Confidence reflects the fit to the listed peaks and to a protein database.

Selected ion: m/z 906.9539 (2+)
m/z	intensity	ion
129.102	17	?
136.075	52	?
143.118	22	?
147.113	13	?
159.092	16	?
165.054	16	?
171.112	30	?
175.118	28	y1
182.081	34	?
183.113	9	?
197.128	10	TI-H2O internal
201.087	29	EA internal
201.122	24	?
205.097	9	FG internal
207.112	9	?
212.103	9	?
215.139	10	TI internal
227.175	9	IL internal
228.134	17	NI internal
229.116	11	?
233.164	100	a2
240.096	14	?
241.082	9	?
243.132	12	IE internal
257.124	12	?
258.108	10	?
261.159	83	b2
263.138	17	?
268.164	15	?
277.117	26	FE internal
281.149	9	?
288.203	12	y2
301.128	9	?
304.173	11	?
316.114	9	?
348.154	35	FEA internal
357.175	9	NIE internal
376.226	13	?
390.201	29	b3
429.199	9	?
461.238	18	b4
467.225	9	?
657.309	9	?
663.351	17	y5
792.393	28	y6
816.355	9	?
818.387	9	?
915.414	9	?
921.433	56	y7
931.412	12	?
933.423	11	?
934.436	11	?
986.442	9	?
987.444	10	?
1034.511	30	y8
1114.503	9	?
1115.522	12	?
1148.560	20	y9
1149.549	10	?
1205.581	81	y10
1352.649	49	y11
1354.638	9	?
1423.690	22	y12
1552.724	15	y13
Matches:
* LFEAFGNIEEC(cm)TILR	high, 90%
Modifications: carboxymethylation on C11; Chemical formula: C81H125N19O26S; Error: +9.3 ppm; Intensity explained: 58%; Precursor neutral mass: 1811.893 Da; Order not fixed by the main ion series: L1-F2, C11-I13

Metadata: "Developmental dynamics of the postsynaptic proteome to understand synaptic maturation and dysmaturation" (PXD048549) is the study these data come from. Species listed for the study: Callithrix jacchus and Mus musculus. Digested with trypsin. Setup: Q Exactive HF-X, HCD.